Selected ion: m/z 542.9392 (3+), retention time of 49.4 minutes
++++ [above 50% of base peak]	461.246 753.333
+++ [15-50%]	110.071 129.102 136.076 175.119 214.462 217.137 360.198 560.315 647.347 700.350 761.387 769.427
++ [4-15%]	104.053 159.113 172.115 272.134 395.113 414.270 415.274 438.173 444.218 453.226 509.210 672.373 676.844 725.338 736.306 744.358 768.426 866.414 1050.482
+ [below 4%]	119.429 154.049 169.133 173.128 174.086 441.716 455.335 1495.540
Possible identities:
1. MIAHNGEINSVTANR (0.99)
Modified residues: none
Theoretical neutral mass: 1625.7944 Da
Bonds covered: 8 of 14
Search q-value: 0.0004
Order not shown by the fragments: M1-H4, N5-E7, A13-N14
Fragment matches: imm. M = 104.053 | imm. H = 110.071 | y1 = 175.119 | a2 = 217.137 | y2-NH3 = 272.134 | y3 = 360.198 | int(HNGE) = 438.173 | y4-NH3 = 444.218 | b4 = 453.226 | y4 = 461.246 | y5 = 560.315 | y6 = 647.347 | a7 = 725.338 | b7-NH3 = 736.306 | y7-NH3 = 744.358 | b7 = 753.333 | y7 = 761.387 | b8 = 866.414

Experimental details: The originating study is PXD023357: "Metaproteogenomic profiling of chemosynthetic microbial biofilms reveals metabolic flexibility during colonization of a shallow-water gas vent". Experimental condition: organism: microbial mat metagenome (Epsilon- and Gammaproteobacteria); material: filamentous microbial biofilm; setting: shallow-water marine gas vent, about 3 m depth; extract: total protein, Laemmli buffer and urea, in-gel trypsin digest; method: label-free nanoLC-MS/MS, C18, Q Exactive HF, data-dependent acquisition. Proteolytic enzyme: trypsin.